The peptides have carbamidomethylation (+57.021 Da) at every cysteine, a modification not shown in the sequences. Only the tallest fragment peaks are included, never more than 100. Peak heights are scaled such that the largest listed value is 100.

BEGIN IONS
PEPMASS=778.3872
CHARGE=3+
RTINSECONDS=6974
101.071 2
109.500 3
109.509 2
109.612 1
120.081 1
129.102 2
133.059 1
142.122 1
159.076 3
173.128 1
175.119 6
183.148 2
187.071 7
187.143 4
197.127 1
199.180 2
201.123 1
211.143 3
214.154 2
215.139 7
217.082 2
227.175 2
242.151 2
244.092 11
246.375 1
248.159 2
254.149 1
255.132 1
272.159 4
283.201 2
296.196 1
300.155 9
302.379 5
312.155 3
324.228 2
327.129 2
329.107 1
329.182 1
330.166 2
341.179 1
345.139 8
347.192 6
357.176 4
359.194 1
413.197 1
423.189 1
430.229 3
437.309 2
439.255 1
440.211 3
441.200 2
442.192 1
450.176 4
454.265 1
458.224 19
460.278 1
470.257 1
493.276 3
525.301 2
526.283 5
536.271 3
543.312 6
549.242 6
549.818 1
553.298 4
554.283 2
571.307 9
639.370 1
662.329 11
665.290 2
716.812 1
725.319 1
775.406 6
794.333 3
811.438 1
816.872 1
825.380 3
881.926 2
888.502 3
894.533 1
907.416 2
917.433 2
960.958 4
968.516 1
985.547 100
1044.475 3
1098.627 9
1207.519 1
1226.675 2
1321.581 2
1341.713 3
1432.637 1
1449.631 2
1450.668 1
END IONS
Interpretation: DALLSALSIQNYHLECNE(+14.02)TK
Probability correct: 70%
Runners-up: DALLSALSIQNYHLE(+14.02)CNETK, 15%; something unlisted, 15%
Measured neutral mass: 2332.140 Da
Interpreted peaks, taking the likeliest candidate: 300.155: b3 | 571.307: b6 | 187.071: b2 | 543.312: a6 | 553.298: b6-H2O | 960.958: y16²⁺ | 272.159: a3 | 825.380: y13²⁺ | 794.333: y6 | 159.076: a2 | 1044.475: y8 | 1321.581: y10 | 907.416: y7 | 917.433: y15²⁺ | 248.159: y2 | 101.071: immonium Q | 665.290: y5 | 881.926: y14²⁺ | 129.102: y1-H2O | 1449.631: y11 | 725.319: y11²⁺ | 816.872: y13-NH3²⁺ | 716.812: y11-NH3²⁺

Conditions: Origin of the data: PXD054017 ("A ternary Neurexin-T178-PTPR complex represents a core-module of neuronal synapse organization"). The study's record names Mus musculus and Rattus norvegicus. Sample conditions: material: brain membrane fraction; treatment: none (input membranes); method: Q Exactive HF-X, HCD top25. The digestion used trypsin. Fragmentation | HCD.